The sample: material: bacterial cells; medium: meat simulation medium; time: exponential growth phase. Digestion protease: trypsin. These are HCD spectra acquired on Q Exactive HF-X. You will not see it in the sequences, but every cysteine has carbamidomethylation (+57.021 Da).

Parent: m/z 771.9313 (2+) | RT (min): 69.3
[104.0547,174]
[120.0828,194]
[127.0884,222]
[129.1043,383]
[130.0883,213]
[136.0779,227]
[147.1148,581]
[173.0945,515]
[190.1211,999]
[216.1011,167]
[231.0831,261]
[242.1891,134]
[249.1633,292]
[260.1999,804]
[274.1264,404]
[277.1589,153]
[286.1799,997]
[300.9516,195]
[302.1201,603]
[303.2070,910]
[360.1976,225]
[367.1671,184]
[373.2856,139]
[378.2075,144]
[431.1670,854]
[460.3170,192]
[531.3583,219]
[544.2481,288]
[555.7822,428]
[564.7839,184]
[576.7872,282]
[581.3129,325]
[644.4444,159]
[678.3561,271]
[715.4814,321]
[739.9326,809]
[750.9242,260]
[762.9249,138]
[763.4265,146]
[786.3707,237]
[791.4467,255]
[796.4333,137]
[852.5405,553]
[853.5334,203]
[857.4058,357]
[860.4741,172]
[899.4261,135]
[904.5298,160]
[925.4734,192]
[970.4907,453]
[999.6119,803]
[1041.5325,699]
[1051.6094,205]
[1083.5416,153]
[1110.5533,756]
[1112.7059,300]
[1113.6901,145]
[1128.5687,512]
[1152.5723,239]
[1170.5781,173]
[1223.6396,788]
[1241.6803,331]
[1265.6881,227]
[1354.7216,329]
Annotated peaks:
ion	m/z
y1	147.11
y2	260.20
y3	373.29
y4	460.32
y5	531.36
y6	644.44
y7	715.48
y8	852.54
y9	999.61
y10	1112.71
b2	231.08
b3	302.12
b4	431.17
b5	544.25
b8	899.43
b10	1083.54
b11	1170.58
y1-H2O	129.10
y1-NH3	130.09
y2-H2O	242.19
b4-CH4SO	367.17
b11-H2O	1152.57
b11-H2O^2	576.79
a3	274.13
parent-CH4SO^2	739.93
parent-H2O^2	762.92
parent-NH3^2	763.43
Imm-M	104.05
Imm-F	120.08
Best candidate: [+26.0157]-M[+15.9949]GAEIFHALASILK
How sure: 85%
PTMs: an acetaldehyde adduct on the N-terminus and oxidation on M1
Calculated mass: 1541.8276 Da
Bonds covered: 12 of 13
From protein: Enolase (eno, A0A1D2K5L8)
Residues: 181-194
Species: Brochothrix thermosphacta
Observed mass: 1541.848 Da